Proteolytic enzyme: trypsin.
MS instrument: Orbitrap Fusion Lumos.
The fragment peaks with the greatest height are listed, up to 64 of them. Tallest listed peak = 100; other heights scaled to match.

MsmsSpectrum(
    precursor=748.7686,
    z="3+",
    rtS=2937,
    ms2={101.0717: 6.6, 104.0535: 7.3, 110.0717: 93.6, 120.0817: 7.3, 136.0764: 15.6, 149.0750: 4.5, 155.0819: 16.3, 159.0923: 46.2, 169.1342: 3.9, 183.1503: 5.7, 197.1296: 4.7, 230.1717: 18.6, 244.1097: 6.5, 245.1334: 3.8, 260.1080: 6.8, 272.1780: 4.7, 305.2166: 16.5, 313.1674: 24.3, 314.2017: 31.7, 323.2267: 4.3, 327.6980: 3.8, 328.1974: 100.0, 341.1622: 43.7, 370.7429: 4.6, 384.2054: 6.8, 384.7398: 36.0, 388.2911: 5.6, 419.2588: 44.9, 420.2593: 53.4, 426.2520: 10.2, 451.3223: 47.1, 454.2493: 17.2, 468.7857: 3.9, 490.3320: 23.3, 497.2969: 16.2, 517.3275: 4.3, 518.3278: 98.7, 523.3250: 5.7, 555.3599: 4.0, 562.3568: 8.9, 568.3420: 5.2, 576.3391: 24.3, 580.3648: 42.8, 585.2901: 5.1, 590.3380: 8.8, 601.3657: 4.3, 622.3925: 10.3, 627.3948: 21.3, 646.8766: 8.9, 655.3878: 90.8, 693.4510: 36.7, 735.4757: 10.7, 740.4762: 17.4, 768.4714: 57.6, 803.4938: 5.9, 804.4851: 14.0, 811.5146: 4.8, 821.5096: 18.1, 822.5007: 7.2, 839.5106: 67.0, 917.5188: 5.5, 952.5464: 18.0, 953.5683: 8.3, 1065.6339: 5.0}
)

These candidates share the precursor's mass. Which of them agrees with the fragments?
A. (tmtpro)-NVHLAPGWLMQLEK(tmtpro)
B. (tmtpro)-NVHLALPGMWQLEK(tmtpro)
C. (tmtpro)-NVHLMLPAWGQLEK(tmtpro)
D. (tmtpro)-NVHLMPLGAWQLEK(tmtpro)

Best fit: A

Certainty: 0.99
Labelled peaks: y1 = 451.3223 | y2 = 580.3648 | y3 = 693.4510 | y4 = 821.5096 | y5 = 952.5464 | y6 = 1065.6339 | b1 = 419.2588 | b2 = 518.3278 | b3 = 655.3878 | b3(2+) = 328.1974 | b4 = 768.4714 | b4(2+) = 384.7398 | b5 = 839.5106 | b5(2+) = 420.2593 | b6(2+) = 468.7857 | b7(2+) = 497.2969 | b8(2+) = 590.3380 | b9(2+) = 646.8766 | y2-H2O = 562.3568 | y4-H2O = 803.4938 | y4-NH3 = 804.4851 | a2 = 490.3320 | a3 = 627.3948 | a4 = 740.4762 | a5 = 811.5146 | int PG = 155.0819 | int GW = 244.1097 | int LM = 245.1334 | int MQ = 260.1080 | int PGW = 341.1622 | int PGWL = 454.2493 | int PGWLM = 585.2901 | Q immonium = 101.0717 | M immonium = 104.0535 | H immonium = 110.0717 | W immonium = 159.0923 | tag ion = 305.2166